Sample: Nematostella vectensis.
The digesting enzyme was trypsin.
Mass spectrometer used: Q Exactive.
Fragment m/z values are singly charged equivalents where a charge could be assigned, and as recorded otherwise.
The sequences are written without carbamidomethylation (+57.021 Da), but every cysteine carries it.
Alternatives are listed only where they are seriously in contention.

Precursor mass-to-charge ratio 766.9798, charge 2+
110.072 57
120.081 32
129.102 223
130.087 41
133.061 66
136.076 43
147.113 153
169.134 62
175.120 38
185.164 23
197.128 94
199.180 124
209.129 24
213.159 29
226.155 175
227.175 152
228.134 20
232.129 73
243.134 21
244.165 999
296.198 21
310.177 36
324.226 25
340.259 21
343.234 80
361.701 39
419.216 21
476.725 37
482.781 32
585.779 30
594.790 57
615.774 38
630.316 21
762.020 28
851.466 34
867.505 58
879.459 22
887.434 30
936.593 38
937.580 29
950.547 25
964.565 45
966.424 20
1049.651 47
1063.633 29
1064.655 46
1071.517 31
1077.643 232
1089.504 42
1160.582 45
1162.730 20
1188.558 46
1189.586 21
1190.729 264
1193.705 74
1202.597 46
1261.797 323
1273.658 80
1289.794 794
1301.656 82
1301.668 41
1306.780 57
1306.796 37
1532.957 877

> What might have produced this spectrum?
LLIEQNRPLLVPK
Assignment confidence: firm

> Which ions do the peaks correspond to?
{"129.10": "y1-H2O", "130.09": "y1-NH3", "147.11": "y1", "169.13": "internal VP-CO", "185.16": "internal LV-CO", "197.13": "internal VP", "199.18": "a2", "213.16": "internal LV", "226.16": "y2-H2O", "227.18": "b2", "243.13": "internal IE", "244.17": "y2", "324.23": "internal PLL", "340.26": "b3", "343.23": "y3", "482.78": "b8(2+)", "867.51": "b7", "936.59": "y8", "964.57": "b8", "1049.65": "a9", "1064.66": "y9", "1077.64": "b9", "1162.73": "a10", "1190.73": "b10", "1193.71": "y10", "1261.80": "a11", "1289.79": "b11", "1306.78": "y11", "1532.96": "prec"}

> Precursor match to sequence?
A theoretical m/z of 766.9798 puts the error at 0.0 ppm.